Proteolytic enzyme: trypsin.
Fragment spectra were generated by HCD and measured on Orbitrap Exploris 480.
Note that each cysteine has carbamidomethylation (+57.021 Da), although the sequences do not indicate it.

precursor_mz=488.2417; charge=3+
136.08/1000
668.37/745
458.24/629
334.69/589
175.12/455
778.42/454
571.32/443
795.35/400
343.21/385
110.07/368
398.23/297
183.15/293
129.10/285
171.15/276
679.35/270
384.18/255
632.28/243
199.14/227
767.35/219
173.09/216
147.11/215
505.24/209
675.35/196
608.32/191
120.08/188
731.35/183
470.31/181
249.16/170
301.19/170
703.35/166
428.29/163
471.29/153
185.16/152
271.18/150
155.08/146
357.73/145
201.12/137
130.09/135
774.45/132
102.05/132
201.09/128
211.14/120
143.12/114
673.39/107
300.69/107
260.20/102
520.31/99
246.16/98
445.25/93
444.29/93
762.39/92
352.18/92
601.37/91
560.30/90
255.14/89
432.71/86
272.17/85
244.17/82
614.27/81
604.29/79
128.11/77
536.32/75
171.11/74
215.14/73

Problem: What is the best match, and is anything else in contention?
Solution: GM(ox)RPSSYPLDAPR (99%)

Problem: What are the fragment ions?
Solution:
175.12,y1 +R
272.17,y2 +P
343.21,y3 +A
458.24,y4 +D
571.32,y5 +L
668.37,y6 +P
334.69,y6^2
703.35,y12^2
632.28,b6
795.35,b7 +Y
255.14,y2-NH3
614.27,b6-H2O
731.35,b7-CH4SO
604.29,a6
767.35,a7
136.08,Imm-Y

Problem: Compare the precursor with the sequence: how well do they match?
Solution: The expected m/z is 488.2418, making the error -0.1 ppm.